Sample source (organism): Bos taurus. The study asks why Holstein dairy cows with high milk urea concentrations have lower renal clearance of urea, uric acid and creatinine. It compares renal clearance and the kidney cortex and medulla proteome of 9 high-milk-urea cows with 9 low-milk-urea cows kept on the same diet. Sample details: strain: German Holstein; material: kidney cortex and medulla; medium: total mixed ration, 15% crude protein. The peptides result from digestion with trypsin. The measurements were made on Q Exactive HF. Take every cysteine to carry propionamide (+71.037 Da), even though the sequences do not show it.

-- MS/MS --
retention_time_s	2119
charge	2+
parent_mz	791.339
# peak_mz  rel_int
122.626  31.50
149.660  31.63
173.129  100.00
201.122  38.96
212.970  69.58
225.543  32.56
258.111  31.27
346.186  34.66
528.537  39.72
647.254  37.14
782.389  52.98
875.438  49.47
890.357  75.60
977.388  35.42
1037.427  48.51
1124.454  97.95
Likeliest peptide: SIEQSFDQDEGGNR
Reliability: probable, 90%
Molecular formula: C63H96N20O28; Monoisotopic mass: 1580.6703 Da; Bonds covered: 5 of 13; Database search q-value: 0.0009; Organism: Bos taurus; Order taken from the database: S1-I2, E3-Q4, D7-G11, G12-R14
Marked peaks:
173.129 → a2
201.122 → b2
346.186 → y3
890.357 → y8
1037.427 → y9
1124.454 → y10